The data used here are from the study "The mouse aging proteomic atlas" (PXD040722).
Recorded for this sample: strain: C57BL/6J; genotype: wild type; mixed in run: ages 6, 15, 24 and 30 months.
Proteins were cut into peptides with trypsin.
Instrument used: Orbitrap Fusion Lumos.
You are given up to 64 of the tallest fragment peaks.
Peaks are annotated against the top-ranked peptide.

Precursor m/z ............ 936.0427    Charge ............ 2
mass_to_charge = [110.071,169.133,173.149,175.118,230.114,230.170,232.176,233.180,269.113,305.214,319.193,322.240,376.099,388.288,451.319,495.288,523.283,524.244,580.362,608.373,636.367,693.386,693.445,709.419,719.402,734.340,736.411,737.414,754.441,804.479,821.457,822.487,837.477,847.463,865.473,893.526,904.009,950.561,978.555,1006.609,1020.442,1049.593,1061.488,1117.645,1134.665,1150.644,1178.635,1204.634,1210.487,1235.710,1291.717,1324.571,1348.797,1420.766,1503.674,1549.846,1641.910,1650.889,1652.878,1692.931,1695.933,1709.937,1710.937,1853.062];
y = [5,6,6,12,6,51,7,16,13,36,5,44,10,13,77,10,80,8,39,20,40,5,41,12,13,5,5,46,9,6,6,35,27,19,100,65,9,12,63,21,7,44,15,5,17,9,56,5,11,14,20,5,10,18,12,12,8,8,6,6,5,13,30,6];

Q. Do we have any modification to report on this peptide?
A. Yes - a TMTpro tag on the N-terminus, dioxidation on W1 and a TMTpro tag on K10.

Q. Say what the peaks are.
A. 451.319 [y1]; 580.362 [y2]; 693.445 [y3]; 822.487 [y4]; 893.526 [y5]; 1006.609 [y6]; 1134.665 [y7]; 1235.710 [y8]; 1348.797 [y9]; 523.283 [b1]; 636.367 [b2]; 737.414 [b3]; 865.473 [b4]; 978.555 [b5]; 1049.593 [b6]; 1178.635 [b7]; 1291.717 [b8]; 1420.766 [b9]; 804.479 [y4-H2O]; 1117.645 [y7-NH3]; 719.402 [b3-H2O]; 847.463 [b4-H2O]; 495.288 [a1]; 608.373 [a2]; 709.419 [a3]; 837.477 [a4]; 950.561 [a5]; 1150.644 [a7]; 230.114 [internal TQ]; 305.214 [cleaved tag]

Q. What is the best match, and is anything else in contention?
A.
  (+304.21)-W(+31.99)LTQIAELEK(+304.21) 90%

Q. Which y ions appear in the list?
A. y1, y2, y3, y4, y5, y6, y7, y8 and y9.

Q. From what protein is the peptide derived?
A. Huntingtin-interacting protein 1 (Hip1, Q8VD75), residues 558 to 567.

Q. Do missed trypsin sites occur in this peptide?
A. None were missed.

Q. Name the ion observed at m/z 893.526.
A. m/z 893.526: y5, the last 5 residues (AELEK), charge 1+.